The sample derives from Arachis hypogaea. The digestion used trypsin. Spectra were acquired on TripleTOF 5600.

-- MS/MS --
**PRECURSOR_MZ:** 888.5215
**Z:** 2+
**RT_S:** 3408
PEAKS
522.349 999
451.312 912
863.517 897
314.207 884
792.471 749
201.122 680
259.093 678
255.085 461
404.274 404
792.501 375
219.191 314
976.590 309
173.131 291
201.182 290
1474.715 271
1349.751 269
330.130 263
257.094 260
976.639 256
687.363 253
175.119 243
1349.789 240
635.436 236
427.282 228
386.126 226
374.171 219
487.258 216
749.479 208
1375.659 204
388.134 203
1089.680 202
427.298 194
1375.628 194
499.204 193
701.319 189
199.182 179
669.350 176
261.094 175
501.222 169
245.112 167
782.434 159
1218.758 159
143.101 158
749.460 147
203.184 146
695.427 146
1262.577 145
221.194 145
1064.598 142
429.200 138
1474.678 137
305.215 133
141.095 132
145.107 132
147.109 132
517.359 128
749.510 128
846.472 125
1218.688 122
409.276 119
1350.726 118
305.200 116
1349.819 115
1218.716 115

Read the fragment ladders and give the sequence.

Charge 2+ and m/z 888.5215 put the neutral mass of the precursor at 1775.028 Da.

y-ion ladder, read starting at the C-terminus, from H2O plus a proton (19.018):
y1 451.312: +432.294 = K(+304.21)
y2 522.349: +71.037 = A
y3 635.436: +113.087 = L/I
y4 749.479: +114.043 = N
y5 863.517: +114.038 = N
y6 976.590: +113.073 = L/I
y7 1089.680: +113.090 = L/I
y8 1218.716: +129.036 = E
Remainder from the last y ion to MH+: 557.32 = an unresolved gap

We read the b series from the N-terminus, starting from a proton (1.007):
b2 201.122: +200.115 = a gap that could be L/I + S, or T + V
b3 314.207: +113.085 = L/I
b4 427.298: +113.091 = L/I
b6 687.363: +260.065 = a gap that could be E + M

Joining the ladders at b 427.298 and y 1218.716: 131.03 = M

The steps fix (200.115 Da)LLMELLNNLAK[iTRAQ8plex], where a mass stands for residues that they leave open. Any L could be I.

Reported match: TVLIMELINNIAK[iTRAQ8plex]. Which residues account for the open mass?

200.115 Da is TV, whose residues add up to 200.116.
Total: 1775.053 Da calculated, 1775.028 Da from the precursor.

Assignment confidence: 99%
What each peak is: 451.312 -> y1, 522.349 -> y2, 635.436 -> y3, 749.479 -> y4, 863.517 -> y5, 976.590 -> y6, 1089.680 -> y7, 1218.716 -> y8, 1349.789 -> y9, 201.122 -> b2, 314.207 -> b3, 427.298 -> b4, 687.363 -> b6, 409.276 -> b4-H2O, 669.350 -> b6-H2O, 782.434 -> b7-H2O, 173.131 -> a2, 374.171 -> internal IME